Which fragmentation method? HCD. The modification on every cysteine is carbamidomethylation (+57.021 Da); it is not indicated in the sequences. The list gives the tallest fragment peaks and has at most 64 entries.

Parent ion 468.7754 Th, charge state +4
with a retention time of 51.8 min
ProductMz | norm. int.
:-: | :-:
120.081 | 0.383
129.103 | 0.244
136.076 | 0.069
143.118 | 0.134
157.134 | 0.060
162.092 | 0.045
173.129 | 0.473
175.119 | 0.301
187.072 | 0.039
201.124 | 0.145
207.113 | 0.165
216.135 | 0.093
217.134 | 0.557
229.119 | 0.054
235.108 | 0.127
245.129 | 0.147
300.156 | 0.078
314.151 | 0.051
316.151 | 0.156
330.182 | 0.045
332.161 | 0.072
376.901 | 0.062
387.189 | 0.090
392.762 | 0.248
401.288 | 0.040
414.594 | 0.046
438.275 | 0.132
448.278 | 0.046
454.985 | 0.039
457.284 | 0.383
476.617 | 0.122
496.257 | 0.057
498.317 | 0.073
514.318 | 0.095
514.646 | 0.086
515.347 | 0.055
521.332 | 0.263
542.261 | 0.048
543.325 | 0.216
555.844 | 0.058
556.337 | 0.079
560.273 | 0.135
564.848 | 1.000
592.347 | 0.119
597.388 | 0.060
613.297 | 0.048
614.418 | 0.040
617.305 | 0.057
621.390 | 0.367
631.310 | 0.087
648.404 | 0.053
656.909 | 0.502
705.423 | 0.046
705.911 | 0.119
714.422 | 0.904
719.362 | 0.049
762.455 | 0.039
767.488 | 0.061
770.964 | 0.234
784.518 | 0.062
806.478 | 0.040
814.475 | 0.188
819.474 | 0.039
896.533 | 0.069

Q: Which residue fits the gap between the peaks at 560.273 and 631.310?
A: Between the peaks lies a gap of 71.037, matching alanine (A), for which the residue mass is 71.037.

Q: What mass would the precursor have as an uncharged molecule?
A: Result 1871.072 Da; calc: (m/z − 1.00728) × 4.

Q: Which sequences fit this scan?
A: {"PFSLDALSKEGIVALRR": "99%"}

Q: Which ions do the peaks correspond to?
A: 120.081 = imm. F, 173.129 = internal SL-CO, 175.119 = y1, 187.072 = internal DA, 201.124 = internal SL, 207.113 = internal FS-CO, 216.135 = internal SK, 217.134 = a2, 229.119 = internal LD, 235.108 = internal FS, 245.129 = b2, 300.156 = internal LDA, 314.151 = b3-H2O, 316.151 = internal SLD, 332.161 = b3, 376.901 = y10^3, 387.189 = internal SLDA, 392.762 = y7^2, 414.594 = y11^3, 438.275 = y12^3, 448.278 = y8-H2O^2, 457.284 = y8^2, 476.617 = y13^3, 498.317 = y4-NH3, 515.347 = y4, 521.332 = y9^2, 542.261 = b5-H2O, 543.325 = y15^3, 555.844 = y10-H2O^2, 556.337 = y10-NH3^2, 560.273 = b5, 564.848 = y10^2, 592.347 = y16^3, 597.388 = y5-NH3, 613.297 = b6-H2O, 621.390 = y11^2, 631.310 = b6, 656.909 = y12^2, 705.423 = y13-H2O^2, 705.911 = y13-NH3^2, 714.422 = y13^2, 762.455 = y14-NH3^2, 767.488 = y7-NH3, 770.964 = y14^2, 784.518 = y7, 814.475 = y15^2, 896.533 = y8-NH3

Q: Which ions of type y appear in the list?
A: y1, y4, y7, y8, y9, y10, y11, y12, y13, y14, y15 and y16.

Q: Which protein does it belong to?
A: T-complex protein 1 subunit zeta (CCT6A, P40227), residues 299 to 315.

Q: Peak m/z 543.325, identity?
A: That peak, m/z 543.325, is y15^3: the last 15 residues (SLDALSKEGIVALRR), charge 3+.

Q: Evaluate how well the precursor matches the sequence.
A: Expected m/z 468.7730; deviation +5.1 ppm.